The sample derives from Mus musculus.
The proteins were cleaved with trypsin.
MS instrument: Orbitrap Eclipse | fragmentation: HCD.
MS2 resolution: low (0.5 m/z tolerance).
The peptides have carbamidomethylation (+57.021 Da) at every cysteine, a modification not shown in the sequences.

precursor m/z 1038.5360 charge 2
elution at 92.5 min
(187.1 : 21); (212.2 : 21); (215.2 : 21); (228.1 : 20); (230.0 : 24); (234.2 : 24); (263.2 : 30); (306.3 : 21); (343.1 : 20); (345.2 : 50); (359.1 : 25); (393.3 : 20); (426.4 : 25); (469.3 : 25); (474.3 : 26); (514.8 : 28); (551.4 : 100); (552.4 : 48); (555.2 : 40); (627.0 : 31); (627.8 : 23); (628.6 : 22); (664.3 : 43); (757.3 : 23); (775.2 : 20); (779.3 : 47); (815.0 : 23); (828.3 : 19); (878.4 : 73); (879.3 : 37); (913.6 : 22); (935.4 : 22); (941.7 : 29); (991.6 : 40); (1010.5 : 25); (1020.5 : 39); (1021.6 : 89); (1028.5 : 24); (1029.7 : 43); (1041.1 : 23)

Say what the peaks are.
228.1 = b2, 234.2 = y2, 514.8 = b9++, 555.2 = b5, 828.3 = b7, 913.6 = a8, 935.4 = y8, 941.7 = b8, 1010.5 = b9-H2O, 1028.5 = b9, 1029.7 = parent-H2O++

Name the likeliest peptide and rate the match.
RAIVDCIISIIEENSESK, confident

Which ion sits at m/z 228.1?
Assignment for m/z 228.1: b2, i.e. the first 2 residues (RA), charge 1+.

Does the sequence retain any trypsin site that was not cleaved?
The sequence shows 1: after R1.

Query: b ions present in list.
b2, b5, b7, b8 and b9.